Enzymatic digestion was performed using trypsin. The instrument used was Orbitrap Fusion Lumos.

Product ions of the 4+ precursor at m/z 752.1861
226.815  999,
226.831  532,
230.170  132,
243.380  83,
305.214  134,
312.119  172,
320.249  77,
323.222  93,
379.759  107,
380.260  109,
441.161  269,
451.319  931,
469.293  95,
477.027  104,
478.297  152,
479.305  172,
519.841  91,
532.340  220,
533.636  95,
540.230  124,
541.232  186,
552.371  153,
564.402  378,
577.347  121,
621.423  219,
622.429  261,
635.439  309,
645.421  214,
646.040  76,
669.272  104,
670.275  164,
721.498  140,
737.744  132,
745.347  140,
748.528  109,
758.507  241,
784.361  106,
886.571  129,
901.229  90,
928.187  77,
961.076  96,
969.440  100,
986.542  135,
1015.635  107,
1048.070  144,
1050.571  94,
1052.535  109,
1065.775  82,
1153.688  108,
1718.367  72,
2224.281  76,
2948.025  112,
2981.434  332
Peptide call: [TMTpro]-NILLQAGTSTLAQANQSNQLALK[TMTpro]
Confidence in the match: probable
Competing matches: none found
Modifications: a TMTpro tag on the N-terminus and a TMTpro tag on K23; Formula: C118[13C]14H227N33[15N]4O41; Mass error: -0.4 ppm; Share of listed intensity explained: 28%; Observed mass: 3004.715 Da; Termini: one end was not made by the enzyme; Residues whose order the peaks leave open: N1-I2, A6-Q19
Matched peaks:
y1	451.32
y2	564.40
y3	635.44
b4	758.51
b2	532.34
b3	645.42
whole tag	305.21
b5	886.57
y4	748.53